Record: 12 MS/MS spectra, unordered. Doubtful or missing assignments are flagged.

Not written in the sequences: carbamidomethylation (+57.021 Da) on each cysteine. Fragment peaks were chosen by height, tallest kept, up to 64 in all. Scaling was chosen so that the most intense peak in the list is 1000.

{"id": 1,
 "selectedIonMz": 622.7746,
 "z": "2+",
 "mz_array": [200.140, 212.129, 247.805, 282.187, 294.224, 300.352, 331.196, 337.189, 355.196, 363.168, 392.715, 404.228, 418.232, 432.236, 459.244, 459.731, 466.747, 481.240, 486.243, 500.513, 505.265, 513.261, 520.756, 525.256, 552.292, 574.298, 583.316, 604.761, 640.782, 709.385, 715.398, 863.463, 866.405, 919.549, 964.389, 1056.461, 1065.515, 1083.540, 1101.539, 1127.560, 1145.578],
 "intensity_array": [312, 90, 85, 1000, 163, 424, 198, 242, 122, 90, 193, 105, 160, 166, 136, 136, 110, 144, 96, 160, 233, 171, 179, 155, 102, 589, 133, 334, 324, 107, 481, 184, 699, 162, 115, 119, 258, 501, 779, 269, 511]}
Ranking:
1. TSSSS[Phospho]PLSSPSK | 75%
2. TSSS[Phospho]SPLSSPSK | 5%
3. TSS[Phospho]SSPLSSPSK | 5%
Positional isomers that this scan does not fully resolve.
Protein: Testis-expressed protein 2 (TEX2, Q8IWB9)
Protein's organism: Homo sapiens
Neutral mass: 1243.535 Da
Peak annotations (top candidate):
331.196	y3
418.232	y4
505.265	y5
715.398	y7
1056.461	y10
392.715	y8-98(2+)

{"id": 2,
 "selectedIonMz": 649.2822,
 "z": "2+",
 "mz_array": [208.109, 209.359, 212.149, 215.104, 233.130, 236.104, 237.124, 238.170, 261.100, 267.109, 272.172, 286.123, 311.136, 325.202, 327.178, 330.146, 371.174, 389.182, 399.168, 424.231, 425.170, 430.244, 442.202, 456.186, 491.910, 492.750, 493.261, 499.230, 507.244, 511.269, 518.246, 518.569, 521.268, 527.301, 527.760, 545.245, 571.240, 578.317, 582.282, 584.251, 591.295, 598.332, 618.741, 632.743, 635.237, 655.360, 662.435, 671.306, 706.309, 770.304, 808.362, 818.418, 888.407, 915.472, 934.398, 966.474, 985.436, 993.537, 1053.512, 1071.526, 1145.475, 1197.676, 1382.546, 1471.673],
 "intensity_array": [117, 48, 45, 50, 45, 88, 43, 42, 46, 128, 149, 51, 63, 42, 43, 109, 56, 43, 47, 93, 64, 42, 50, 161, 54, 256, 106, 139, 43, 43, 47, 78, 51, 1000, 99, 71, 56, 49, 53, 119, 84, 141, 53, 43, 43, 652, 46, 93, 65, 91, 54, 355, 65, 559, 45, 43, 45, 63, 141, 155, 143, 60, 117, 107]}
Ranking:
1. GASS[Phospho]PYGAPGTPR | 95%
Modified residues: phosphorylation on S4
Bond coverage: 7 of 12
Protein: Telomere-associated protein RIF1 (RIF1, Q5UIP0)
Protein's organism: Homo sapiens
Neutral mass: 1296.550 Da
Peak annotations:
272.172	y2
430.244	y4
527.301	y5
598.332	y6
655.360	y7
818.418	y8
915.472	y9
492.750	y10-98(2+)
1071.526	y11-98
545.245	b6-98
389.182	internal PYGA

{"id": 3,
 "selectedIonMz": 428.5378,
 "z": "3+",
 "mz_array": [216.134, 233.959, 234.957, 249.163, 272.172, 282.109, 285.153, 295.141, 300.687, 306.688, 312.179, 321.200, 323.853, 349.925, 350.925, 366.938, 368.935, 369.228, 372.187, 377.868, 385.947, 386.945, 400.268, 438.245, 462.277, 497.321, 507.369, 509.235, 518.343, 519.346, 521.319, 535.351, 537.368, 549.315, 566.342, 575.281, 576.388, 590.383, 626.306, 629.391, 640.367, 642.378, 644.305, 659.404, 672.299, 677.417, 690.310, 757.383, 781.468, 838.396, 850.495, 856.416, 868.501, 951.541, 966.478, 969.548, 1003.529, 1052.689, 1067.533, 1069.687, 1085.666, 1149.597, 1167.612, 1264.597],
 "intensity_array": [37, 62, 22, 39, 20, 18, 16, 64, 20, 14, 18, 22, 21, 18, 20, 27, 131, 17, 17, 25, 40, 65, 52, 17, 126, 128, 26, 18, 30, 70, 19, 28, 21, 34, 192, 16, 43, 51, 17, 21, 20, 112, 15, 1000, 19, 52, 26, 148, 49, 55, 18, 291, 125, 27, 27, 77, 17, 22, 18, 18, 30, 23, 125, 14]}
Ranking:
1. ESTSSKS[Phospho]PPRK | 95%
Modified residues: phosphorylation on S7
Bond coverage: 4 of 10
Protein: General transcription factor II-I (GTF2I, P78347)
Protein's organism: Homo sapiens
Neutral mass: 1282.592 Da
Peak annotations:
400.268	y3
497.321	y4
249.163	y4(2+)
966.478	y8
1067.533	y9
566.342	y5-98
781.468	y7-98
868.501	y8-98
969.548	y9-98

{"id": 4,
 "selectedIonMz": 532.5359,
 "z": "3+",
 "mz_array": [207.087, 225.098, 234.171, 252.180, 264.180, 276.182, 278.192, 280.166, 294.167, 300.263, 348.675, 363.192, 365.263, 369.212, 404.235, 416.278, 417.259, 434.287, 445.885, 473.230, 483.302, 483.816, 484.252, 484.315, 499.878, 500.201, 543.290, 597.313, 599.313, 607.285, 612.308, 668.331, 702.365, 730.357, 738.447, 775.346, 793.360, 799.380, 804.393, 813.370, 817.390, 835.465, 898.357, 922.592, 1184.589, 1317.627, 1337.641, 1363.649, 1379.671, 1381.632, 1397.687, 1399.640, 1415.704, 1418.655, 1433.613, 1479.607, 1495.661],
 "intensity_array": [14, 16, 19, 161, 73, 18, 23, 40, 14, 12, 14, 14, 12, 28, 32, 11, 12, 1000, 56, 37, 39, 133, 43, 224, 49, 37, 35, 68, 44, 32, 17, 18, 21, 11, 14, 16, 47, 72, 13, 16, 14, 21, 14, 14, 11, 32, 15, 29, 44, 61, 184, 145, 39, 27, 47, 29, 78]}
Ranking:
1. RHSHS[Phospho]HS[Phospho]PM[Oxidation]STR | 55%
2. RHS[Phospho]HSHS[Phospho]PM[Oxidation]STR | 30%
Positional isomers that this scan does not fully resolve.
Protein: Transformer-2 protein homolog beta (TRA2B, P62995)
Protein's organism: Homo sapiens
Neutral mass: 1594.586 Da
Peak annotations (top candidate):
363.192	y3
607.285	y5
294.167	b2
543.290	y5-64
813.370	y7-98
499.878	p-98(3+)

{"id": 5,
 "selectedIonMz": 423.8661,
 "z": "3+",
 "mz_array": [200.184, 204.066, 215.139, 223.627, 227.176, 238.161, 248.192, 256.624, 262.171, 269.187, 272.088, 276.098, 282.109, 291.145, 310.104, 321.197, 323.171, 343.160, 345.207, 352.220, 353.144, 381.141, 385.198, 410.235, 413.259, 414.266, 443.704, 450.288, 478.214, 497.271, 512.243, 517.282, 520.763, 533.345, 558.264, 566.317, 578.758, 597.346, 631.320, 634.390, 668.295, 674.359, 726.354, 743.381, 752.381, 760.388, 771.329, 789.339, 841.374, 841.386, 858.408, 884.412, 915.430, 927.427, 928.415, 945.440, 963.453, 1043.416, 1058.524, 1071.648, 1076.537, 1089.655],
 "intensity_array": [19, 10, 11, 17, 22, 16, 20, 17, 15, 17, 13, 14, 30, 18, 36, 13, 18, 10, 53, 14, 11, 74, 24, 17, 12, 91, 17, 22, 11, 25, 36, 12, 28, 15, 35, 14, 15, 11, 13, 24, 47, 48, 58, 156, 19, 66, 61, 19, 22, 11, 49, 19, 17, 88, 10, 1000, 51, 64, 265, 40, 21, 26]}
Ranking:
1. LISDS[Phospho]VERDR | 80%
2. LIS[Phospho]DSVERDR | 15%
Positional isomers that this scan does not fully resolve.
Protein: Zinc finger CCCH domain-containing protein 13 (ZC3H13, Q5T200)
Protein's organism: Homo sapiens
Neutral mass: 1268.576 Da
Peak annotations (top candidate):
223.627	y3(2+)
674.359	y5
1043.416	y8
578.758	y9(2+)
227.176	b2
558.264	y4-17
743.381	y6-98
858.408	y7-98
945.440	y8-98
1058.524	y9-98

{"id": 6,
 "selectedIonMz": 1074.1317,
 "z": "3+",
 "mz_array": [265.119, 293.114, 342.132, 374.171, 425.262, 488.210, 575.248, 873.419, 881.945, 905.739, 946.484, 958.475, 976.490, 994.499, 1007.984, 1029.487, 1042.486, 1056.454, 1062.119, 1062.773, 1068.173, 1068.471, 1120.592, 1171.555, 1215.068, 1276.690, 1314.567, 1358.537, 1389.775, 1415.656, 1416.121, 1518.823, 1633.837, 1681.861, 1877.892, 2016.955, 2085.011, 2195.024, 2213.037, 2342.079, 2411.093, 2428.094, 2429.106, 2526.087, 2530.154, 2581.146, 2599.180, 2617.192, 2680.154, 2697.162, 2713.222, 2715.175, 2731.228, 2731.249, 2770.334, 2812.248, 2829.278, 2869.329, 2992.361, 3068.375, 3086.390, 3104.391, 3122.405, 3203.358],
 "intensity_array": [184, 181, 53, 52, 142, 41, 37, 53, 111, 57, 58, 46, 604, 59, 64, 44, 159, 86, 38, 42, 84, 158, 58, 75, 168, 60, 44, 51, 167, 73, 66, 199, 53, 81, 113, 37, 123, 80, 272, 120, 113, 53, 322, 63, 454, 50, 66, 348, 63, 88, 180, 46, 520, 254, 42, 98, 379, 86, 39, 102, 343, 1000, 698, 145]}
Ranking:
1. EYVNSTSEES[Phospho]HDEDEIRPVQQQDLHR | 95%
Modified residues: phosphorylation on S10
Bond coverage: 12 of 25
Protein: Outer mitochondrial transmembrane helix translocase (ATAD1, Q8NBU5)
Protein's organism: Homo sapiens
Neutral mass: 3219.373 Da
Peak annotations:
425.262	y3
1120.592	y9
1276.690	y10
1389.775	y11
1518.823	y12
1633.837	y13
881.945	y14(2+)
1877.892	y15
1007.984	y16(2+)
1314.567	y21(2+)
2715.175	y22
293.114	b2
873.419	y14-17(2+)
1042.486	y17-98(2+)
2213.037	y18-98
2342.079	y19-98
1171.555	y19-98(2+)
2429.106	y20-98
1215.068	y20-98(2+)
2530.154	y21-98
2617.192	y22-98
2697.162	y22-18
2731.228	y23-98
1415.656	y24-98(2+)
374.171	b3-18
488.210	b4-18
575.248	b5-18
265.119	a2
1068.471	p-17(3+)

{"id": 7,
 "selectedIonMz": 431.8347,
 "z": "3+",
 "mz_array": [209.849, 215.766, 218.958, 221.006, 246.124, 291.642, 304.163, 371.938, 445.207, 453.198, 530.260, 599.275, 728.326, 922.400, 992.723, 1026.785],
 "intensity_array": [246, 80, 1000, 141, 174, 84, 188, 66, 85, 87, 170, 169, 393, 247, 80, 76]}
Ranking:
1. SWGHES[Phospho]PEER | 98%
Modified residues: phosphorylation on S6
Bond coverage: 2 of 9
Protein: G patch domain-containing protein 8 (GPATCH8, Q9UKJ3)
Protein's organism: Homo sapiens
Neutral mass: 1292.482 Da
Peak annotations:
304.163	y2
530.260	y4
599.275	y5-98
728.326	y6-98
922.400	y8-98
246.124	a2

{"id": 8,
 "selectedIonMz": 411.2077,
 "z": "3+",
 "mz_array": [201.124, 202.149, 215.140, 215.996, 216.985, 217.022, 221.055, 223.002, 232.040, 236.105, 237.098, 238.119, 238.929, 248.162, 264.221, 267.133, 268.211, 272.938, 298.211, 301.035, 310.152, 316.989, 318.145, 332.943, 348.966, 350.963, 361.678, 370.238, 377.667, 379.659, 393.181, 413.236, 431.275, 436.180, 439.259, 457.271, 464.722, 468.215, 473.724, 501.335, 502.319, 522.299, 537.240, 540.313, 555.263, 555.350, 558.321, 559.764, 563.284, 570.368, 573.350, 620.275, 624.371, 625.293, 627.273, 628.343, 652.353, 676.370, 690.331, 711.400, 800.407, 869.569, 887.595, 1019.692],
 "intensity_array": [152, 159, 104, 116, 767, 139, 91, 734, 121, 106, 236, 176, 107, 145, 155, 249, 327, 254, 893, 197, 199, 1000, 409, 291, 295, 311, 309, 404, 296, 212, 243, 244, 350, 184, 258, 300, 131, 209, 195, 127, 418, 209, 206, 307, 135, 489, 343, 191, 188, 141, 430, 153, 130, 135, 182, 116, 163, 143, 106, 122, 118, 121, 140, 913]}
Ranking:
1. ITAHSS[Phospho]PPLTK | 85%
Modified residues: phosphorylation on S6
Bond coverage: 6 of 10
Protein: Probable JmjC domain-containing histone demethylation protein 2C (JMJD1C, Q15652)
Protein's organism: Homo sapiens
Neutral mass: 1230.601 Da
Peak annotations:
248.162	y2
555.350	y5
361.678	y6(2+)
473.724	y8(2+)
559.764	y10(2+)
215.140	b2
624.371	y6-98
711.400	y7-98
464.722	y8-18(2+)

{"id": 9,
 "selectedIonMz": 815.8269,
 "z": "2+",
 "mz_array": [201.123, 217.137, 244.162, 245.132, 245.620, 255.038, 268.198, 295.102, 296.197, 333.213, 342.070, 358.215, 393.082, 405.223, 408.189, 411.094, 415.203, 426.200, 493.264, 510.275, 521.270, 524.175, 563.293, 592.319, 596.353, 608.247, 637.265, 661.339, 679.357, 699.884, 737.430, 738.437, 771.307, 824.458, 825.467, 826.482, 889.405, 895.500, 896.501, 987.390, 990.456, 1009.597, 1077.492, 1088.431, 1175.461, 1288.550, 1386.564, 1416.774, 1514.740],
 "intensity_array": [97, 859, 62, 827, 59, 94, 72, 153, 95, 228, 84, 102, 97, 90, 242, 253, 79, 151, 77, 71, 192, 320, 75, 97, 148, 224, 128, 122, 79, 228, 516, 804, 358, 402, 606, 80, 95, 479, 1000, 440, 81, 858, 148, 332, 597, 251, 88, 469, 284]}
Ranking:
1. LMLSTSEYS[Phospho]QS[Phospho]PK | 95%
Modified residues: phosphorylation on S9 and phosphorylation on S11
Bond coverage: 3 of 12
Protein: TP53-binding protein 1 (TP53BP1, Q12888)
Protein's organism: Homo sapiens
Neutral mass: 1629.639 Da
Peak annotations:
244.162	y2
245.132	b2
358.215	b3
608.247	y5-98
771.307	y6-98
987.390	y8-98
1088.431	y9-98
1175.461	y10-98
1288.550	y11-98
1386.564	b12-98
217.137	a2

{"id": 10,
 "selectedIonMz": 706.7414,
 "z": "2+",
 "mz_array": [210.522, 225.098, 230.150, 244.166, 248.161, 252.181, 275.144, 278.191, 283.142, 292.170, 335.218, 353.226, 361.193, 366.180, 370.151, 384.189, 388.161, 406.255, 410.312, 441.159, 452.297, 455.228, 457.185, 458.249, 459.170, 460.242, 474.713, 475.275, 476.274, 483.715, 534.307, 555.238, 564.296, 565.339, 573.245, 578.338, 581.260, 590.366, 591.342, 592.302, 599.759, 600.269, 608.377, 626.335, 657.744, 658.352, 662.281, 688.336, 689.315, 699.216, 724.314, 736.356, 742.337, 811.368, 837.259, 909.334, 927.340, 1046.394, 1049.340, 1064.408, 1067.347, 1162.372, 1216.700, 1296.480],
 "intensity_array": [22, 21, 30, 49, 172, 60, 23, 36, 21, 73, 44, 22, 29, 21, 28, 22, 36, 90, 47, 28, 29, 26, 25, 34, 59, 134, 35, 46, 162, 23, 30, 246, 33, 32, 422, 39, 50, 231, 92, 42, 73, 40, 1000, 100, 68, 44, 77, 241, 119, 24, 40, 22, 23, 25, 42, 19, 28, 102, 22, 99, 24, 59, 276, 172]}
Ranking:
1. YSHS[Phospho]GSSS[Phospho]PDTK | 60%
2. YSHS[Phospho]GSS[Phospho]SPDTK | 15%
3. YSHSGS[Phospho]SS[Phospho]PDTK | 5%
Positional isomers that this scan does not fully resolve.
Protein: Serine/arginine repetitive matrix protein 2 (SRRM2, Q9UQ35)
Protein's organism: Homo sapiens
Neutral mass: 1411.468 Da
Peak annotations (top candidate):
248.161	y2
460.242	y4
1162.372	y10
388.161	b3
699.216	b6
230.150	y2-18
927.340	y9-98
1064.408	y10-98
370.151	b3-18
457.185	b4-98
1067.347	b10-98

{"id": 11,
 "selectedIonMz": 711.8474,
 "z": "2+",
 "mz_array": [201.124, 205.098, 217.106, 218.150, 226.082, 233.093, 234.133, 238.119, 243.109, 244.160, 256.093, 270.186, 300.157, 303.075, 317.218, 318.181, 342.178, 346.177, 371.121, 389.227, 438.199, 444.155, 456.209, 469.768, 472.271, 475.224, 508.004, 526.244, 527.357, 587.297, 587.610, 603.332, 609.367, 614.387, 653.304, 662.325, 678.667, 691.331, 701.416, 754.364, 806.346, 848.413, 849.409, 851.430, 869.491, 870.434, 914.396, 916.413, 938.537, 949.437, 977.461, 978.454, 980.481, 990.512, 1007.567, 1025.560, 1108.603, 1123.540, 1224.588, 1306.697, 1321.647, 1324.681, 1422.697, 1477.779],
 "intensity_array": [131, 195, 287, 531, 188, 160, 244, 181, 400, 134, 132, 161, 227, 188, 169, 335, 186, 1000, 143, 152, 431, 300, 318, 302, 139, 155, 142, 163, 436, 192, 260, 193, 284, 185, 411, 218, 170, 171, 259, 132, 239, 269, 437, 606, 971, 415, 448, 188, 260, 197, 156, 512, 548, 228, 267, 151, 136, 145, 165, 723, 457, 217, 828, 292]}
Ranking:
1. TPTSS[Phospho]PASSPLVAK | 98%
Modified residues: phosphorylation on S5
Bond coverage: 8 of 13
Protein: Ribosomal RNA processing protein 1 homolog B (RRP1B, Q14684)
Protein's organism: Homo sapiens
Neutral mass: 1421.680 Da
Peak annotations:
218.150	y2
317.218	y3
527.357	y5
614.387	y6
701.416	y7
1123.540	y11
1224.588	y12
1321.647	y13
300.157	b3
201.124	y2-17
938.537	y10-98
469.768	y10-98(2+)
1025.560	y11-98
456.209	b5-98
1422.697	p

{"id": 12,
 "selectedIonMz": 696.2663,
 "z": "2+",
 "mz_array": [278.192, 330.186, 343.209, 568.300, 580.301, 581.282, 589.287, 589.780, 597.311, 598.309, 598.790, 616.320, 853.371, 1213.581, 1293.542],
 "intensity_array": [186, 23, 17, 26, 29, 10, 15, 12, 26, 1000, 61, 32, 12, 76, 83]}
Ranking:
1. GGS[Phospho]GYHSRS[Phospho]PAR | 25%
2. GGSGYHS[Phospho]RS[Phospho]PAR | 15%
3. GGSGY[Phospho]HSRS[Phospho]PAR | 10%
4. GGS[Phospho]GYHS[Phospho]RSPAR | 5%
Positional isomers that this scan does not fully resolve.
Neutral mass: 1390.518 Da
Peak annotations (top candidate):
343.209	y3

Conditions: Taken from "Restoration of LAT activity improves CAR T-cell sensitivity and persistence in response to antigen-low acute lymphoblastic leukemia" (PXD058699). The material is from Homo sapiens. The protease here was trypsin. The instrument used was Q Exactive HF-X. Fragment peaks have been charge-reduced to 1+ wherever their charge could be determined.